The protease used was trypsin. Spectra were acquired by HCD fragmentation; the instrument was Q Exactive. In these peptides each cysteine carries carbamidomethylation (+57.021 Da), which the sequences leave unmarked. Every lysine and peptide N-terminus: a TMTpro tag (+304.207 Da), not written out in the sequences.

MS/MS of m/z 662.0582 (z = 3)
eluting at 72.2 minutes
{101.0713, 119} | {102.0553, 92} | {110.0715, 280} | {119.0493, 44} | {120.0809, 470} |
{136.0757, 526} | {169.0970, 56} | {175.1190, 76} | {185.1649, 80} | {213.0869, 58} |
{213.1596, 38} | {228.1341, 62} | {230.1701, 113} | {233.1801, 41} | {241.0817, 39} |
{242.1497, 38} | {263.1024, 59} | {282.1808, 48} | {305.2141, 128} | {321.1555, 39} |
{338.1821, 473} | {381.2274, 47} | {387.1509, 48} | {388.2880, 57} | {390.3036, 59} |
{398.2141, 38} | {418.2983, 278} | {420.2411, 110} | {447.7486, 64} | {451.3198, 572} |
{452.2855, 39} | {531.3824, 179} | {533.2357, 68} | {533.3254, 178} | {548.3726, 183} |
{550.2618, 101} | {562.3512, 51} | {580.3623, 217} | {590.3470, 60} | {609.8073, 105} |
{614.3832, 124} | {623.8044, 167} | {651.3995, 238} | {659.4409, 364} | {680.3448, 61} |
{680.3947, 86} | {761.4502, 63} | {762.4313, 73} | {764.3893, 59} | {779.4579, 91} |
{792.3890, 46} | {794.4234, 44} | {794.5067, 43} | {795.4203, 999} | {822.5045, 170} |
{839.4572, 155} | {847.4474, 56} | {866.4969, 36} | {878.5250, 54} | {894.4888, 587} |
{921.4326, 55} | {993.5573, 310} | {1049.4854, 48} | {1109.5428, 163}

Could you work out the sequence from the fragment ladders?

In neutral form, the 3+ precursor at m/z 662.0582 has a mass of 1983.153 Da.

Beginning at water plus a proton (19.018), read the y ions from the C-terminus:
y1 451.3198: +432.3020 = K(+304.21)
y2 580.3623: +129.0425 = E
y3 651.3995: +71.0372 = A
y4 779.4579: +128.0584 = Q
y5 878.5250: +99.0671 = V
From the end of the y ladder to the whole peptide (MH+): 1105.64 = unidentified residues

Stepping through the b ions from the N-terminus, beginning from a proton (1.007):
b1 420.2411: +419.2338 = D with the terminal +304.21
b2 533.3254: +113.0843 = L/I
b3 680.3947: +147.0693 = F
b4 795.4203: +115.0256 = D
b5 894.4888: +99.0685 = V
b6 993.5573: +99.0685 = V

The complement of y 878.5250 lies 113.09 from b 993.5573: L/I

Record: peptide DLFDVVIVQAEK, matched; mass 1983.154 Da, calculated. Note that the steps do not separate L from I.

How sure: 99%
Matched peaks: 451.3198 (y1), 580.3623 (y2), 651.3995 (y3), 779.4579 (y4), 878.5250 (y5), 420.2411 (b1), 533.3254 (b2), 680.3947 (b3), 795.4203 (b4), 894.4888 (b5), 993.5573 (b6), 562.3512 (y2-H2O), 761.4502 (y4-H2O), 762.4313 (y4-NH3), 381.2274 (y4-H2O++), 866.4969 (a5), 185.1649 (internal-VI-CO), 213.1596 (internal-VI), 228.1341 (internal-VQ), 263.1024 (internal-FD), 101.0713 (imm. Q), 102.0553 (imm. E), 120.0809 (imm. F), 305.2141 (cleaved tag)